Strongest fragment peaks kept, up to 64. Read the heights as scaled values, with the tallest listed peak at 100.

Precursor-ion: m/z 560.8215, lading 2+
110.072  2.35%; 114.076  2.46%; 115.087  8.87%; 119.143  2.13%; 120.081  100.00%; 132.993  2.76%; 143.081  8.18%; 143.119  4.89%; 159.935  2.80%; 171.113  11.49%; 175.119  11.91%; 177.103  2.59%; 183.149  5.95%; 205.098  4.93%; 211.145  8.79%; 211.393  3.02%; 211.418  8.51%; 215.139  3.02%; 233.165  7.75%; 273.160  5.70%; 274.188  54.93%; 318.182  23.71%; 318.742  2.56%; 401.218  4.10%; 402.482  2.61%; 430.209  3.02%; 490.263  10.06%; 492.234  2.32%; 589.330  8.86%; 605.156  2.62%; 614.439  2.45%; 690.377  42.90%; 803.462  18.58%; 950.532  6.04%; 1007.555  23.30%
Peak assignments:
175.119,y1+ +R
274.188,y2+ +V
490.263,y4+ +TD
589.330,y5+ +V
690.377,y6+ +T
803.462,y7+ +L
950.532,y8+ +F
1007.555,y9+ +G
171.113,b2+ +IG
318.182,b3+ +F
143.119,a2+
177.103,internal GF-CO
205.098,internal GF
215.139,internal LT
120.081,Imm-F
Plausible peptides:
- IGFLTVTDVR (0.99)
Modified residues: none | Calculated mass: 1119.6288 Da | Cleavages seen: 8 of 9 | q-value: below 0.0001 | From protein: Ribosome-binding factor A (rbfA, P32731) | Location: 29-38 | Protein's organism: Bacillus subtilis

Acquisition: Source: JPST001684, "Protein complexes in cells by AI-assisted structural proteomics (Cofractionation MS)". The biological material was derived from Bacillus subtilis subsp. subtilis str. 168. Sample details: strain: 168. Protein digestion was performed with trypsin. The mass spectrometer was Q Exactive.